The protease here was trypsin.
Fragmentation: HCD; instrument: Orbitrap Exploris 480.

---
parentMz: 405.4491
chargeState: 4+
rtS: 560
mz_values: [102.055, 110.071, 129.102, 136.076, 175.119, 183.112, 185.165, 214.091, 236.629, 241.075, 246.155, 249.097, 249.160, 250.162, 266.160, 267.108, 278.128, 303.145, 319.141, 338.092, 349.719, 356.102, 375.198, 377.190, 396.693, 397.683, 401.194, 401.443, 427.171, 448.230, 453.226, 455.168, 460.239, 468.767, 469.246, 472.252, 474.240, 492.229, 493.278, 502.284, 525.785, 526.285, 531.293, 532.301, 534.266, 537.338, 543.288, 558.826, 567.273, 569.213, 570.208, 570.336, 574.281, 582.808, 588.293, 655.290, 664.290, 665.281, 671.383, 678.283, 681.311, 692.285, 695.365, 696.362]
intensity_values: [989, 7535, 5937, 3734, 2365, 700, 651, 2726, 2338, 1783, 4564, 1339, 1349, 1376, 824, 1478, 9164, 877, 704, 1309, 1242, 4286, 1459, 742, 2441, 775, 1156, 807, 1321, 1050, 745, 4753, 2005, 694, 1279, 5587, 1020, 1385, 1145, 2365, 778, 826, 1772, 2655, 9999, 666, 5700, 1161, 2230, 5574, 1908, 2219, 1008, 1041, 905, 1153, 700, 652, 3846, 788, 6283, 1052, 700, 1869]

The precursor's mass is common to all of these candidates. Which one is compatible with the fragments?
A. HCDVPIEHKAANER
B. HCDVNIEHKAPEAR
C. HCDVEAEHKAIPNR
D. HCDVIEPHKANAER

B, HCDVNIEHKAPEAR.

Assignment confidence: firm, 99%
Peaks accounted for: 175.119 [y1 +R], 246.155 [y2 +A], 375.198 [y3 +E], 472.252 [y4 +P], 236.629 [y4(2+)], 543.288 [y5 +A], 671.383 [y6 +K], 469.246 [y8(2+) +EH], 525.785 [y9(2+) +I], 582.808 [y10(2+) +N], 460.239 [y12(3+) +DV], 241.075 [b2 +HC], 356.102 [b3 +D], 455.168 [b4 +V], 569.213 [b5 +N], 338.092 [b3-H2O], 664.290 [b6-H2O], 401.194 [parent-NH3(4+)], 249.097 [int EH-H2O], 266.160 [int HK], 267.108 [int EH], 102.055 [imm. E], 110.071 [imm. H], 401.443 [parent-NH3(4+) iso1], 526.285 [y9(2+) iso1]